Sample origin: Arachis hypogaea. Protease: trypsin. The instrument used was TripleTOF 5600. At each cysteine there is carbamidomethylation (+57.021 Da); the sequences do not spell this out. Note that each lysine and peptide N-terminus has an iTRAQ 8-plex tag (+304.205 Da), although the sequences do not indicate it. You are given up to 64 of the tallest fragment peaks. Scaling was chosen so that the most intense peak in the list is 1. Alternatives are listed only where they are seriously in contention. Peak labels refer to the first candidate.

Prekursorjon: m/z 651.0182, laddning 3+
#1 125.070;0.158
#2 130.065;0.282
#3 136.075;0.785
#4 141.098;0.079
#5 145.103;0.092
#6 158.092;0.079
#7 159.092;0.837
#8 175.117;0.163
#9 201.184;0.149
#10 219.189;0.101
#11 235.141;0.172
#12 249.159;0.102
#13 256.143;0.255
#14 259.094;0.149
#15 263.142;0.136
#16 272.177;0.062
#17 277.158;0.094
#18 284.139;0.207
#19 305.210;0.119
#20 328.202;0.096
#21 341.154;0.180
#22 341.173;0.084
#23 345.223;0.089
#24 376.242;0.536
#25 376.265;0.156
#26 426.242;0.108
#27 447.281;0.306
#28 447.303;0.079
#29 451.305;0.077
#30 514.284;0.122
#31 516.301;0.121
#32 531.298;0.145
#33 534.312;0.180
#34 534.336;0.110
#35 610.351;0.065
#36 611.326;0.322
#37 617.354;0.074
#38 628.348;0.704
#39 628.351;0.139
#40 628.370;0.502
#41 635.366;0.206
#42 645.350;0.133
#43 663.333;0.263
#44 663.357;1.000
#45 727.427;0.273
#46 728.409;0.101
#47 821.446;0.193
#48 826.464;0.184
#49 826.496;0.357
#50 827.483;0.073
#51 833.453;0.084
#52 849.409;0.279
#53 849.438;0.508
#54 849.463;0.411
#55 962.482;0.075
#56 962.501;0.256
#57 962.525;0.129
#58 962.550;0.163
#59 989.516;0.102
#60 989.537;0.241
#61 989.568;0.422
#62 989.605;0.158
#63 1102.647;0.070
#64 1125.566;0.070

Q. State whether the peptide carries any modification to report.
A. Modifications to report: none.

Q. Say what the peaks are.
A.
136.075	imm(Y)
158.092	y1-NH3
159.092	imm(W)
175.117	y1
256.143	int(PW-CO)
284.139	int(PW)
305.210	cleaved tag
328.202	y3-NH3
345.223	y3
376.242	b1
447.281	b2
514.284	y4-NH3
516.301	b3-H2O
531.298	y4
534.312	b3
611.326	y5-NH3
628.351	y5
635.366	a4
645.350	precursor-NH3³⁺
663.357	b4
727.427	y6
821.446	a5
826.496	y7
849.438	b5
962.525	b6
989.568	y8
1102.647	y9
1125.566	b7

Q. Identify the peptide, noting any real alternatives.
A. {"AASEWLYVVPWGLR": 0.99}

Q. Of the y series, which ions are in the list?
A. y1, y3, y4, y5, y6, y7, y8 and y9.

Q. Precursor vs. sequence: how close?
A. Calculation gives m/z 651.0296, hence an error of -17.5 ppm.

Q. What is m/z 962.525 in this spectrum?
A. m/z 962.525 is identified as b6, representing the first 6 residues (AASEWL), charge 1+.